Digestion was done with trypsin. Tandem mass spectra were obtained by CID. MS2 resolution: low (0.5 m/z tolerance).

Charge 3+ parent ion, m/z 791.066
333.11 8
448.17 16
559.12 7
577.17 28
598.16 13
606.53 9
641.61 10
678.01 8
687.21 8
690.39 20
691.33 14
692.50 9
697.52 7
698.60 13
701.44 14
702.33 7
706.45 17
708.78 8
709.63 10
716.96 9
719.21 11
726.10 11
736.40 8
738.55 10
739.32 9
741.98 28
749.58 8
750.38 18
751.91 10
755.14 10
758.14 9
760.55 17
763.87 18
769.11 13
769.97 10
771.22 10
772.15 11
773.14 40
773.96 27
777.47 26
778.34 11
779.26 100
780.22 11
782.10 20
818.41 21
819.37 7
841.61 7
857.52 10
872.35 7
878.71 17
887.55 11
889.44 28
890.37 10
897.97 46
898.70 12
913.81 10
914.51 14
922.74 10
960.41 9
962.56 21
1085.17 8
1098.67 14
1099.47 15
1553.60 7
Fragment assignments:
333.11,y3
448.17,y4
577.17,y5
690.39,y6
818.41,y7
889.44,y8
960.41,y9
701.44,y13²⁺
758.14,y14²⁺
887.55,y17²⁺
857.52,b9
1098.67,b11
606.53,b12²⁺
706.45,b14²⁺
741.98,b15²⁺
1553.60,b16
777.47,b16²⁺
841.61,b17²⁺
897.97,b18²⁺
962.56,b19²⁺
559.12,y5-H2O
872.35,y8-NH3
697.52,b14-H2O²⁺
819.37,y7 iso1
890.37,y8 iso1
Peptide: QIADVAGAMLQIAEAAQLEDGTR, probability 99%
Modified residues: none; Formula: C99H167N29O36S; Explained intensity: 40%; Bonds covered: 12 of 22; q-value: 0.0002; Precursor neutral mass: 2370.176 Da